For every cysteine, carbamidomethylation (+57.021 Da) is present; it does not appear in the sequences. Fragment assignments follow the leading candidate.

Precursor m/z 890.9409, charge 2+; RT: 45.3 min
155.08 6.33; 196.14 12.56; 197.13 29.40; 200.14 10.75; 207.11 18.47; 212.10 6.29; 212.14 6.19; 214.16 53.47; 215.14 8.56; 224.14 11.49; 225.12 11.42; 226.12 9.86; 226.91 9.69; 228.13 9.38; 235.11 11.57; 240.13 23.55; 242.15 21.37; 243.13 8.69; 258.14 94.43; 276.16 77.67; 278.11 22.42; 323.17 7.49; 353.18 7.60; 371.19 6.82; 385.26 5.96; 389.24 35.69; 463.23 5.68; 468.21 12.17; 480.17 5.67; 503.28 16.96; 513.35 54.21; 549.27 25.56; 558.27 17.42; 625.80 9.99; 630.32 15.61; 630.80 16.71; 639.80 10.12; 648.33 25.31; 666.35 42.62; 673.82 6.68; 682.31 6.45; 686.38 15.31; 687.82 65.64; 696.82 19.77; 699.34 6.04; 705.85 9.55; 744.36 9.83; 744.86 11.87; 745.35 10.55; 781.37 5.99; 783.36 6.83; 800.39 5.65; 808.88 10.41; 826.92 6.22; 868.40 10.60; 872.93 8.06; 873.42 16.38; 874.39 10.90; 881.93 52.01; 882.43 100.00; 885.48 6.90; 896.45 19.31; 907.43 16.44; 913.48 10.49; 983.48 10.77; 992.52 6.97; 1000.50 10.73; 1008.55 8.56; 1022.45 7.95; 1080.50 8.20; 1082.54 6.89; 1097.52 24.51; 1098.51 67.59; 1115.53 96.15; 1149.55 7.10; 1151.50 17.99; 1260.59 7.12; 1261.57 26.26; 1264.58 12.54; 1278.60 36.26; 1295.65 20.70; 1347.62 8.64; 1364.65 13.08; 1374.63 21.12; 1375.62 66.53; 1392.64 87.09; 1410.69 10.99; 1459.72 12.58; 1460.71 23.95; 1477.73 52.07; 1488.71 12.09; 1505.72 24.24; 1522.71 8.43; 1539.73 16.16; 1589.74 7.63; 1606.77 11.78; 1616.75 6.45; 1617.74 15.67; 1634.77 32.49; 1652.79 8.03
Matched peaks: y2 +Q(deam)K (276.16), y3 +I (389.24), y4 +N (503.28), y5 +Y (666.35), y6 +D (781.37), y7 +S (868.40), y9 +TL (1082.54), y11 +GR (1295.65), y11^2 (648.33), y12 +D (1410.69), y12^2 (705.85), y13 +E (1539.73), y14^2 +L (826.92), b2 +QL (242.15), b3 +E (371.19), b6 +DGR (699.34), b7 +T (800.39), b8 +L (913.48), b9 +S (1000.50), b10 +D (1115.53), b10^2 (558.27), b11 +Y (1278.60), b11^2 (639.80), b12 +N (1392.64), b12^2 (696.82), b13 +I (1505.72), b14 +Q(deam) (1634.77), y2-H2O (258.14), y13-NH3 (1522.71), b2-H2O (224.14), b2-NH3 (225.12), b3-H2O (353.18), b4-H2O (468.21), b6-NH3 (682.31), b7-NH3 (783.36), b8-NH3 (896.45), b9-NH3 (983.48), b10-H2O (1097.52), b10-NH3 (1098.51), b10-H2O^2 (549.27), b11-H2O (1260.59), b11-NH3 (1261.57), b11-H2O^2 (630.80), b12-H2O (1374.63), b12-NH3 (1375.62), b12-H2O^2 (687.82), b13-NH3 (1488.71), b13-H2O^2 (744.36), b13-NH3^2 (744.86), b14-H2O (1616.75), b14-NH3 (1617.74), b14-H2O^2 (808.88), a2 (214.16), a8 (885.48), a12 (1364.65), a13 (1477.73), a14 (1606.77), p-H2O^2 (881.93), p-NH3^2 (882.43), int. TL-H2O (197.13), int. NI-CO (200.14), int. TL (215.14), int. NI (228.13), int. LE (243.13), int. YN (278.11), int. SDYN (480.17)
Candidate peptides: {"QLEDGRTLSDYNIQ(deam)K": 0.99}
PTMs: deamidation on Q14
Molecular formula: C75H121N21O29
Matched intensity: 80%
Bond coverage: 13 of 14
Residues the ladder does not order: G5-R6

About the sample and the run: Cleaved with trypsin. MS2 spectra: HCD, acquired on Orbitrap Exploris 480.